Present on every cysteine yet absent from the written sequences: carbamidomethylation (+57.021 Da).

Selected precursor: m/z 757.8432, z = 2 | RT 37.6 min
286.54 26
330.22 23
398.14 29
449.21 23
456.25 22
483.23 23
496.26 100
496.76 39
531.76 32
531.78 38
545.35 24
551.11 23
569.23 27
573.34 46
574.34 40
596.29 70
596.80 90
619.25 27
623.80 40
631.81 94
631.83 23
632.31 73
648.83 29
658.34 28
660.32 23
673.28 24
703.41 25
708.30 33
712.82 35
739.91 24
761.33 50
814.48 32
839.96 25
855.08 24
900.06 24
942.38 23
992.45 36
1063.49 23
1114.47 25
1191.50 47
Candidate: MTAVGLSEMAAEAAY
Confidence in the match: toss-up, 60%
Not ruled out: something unlisted - toss-up, 40%
Peak assignments: y9+ at 942.38, b6+ at 573.34, b7+ +S at 660.32, b12+ at 1191.50, a6+ at 545.35

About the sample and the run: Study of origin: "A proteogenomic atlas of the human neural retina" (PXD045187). Source species: Homo sapiens. Retina homogenised, reduced/alkylated, in-solution digestion with trypsin, chymotrypsin or LysC+AspN; Evosep One C18 (30 samples/day), timsTOF Pro 2, positive mode dda-PASEF. Conditions of this sample: material: neural retina; clinical group: healthy (no visual impairment). Proteins were proteolysed with chymotrypsin. Which instrument? timsTOF Pro 2. Fragment m/z values are accurate only to about 0.5.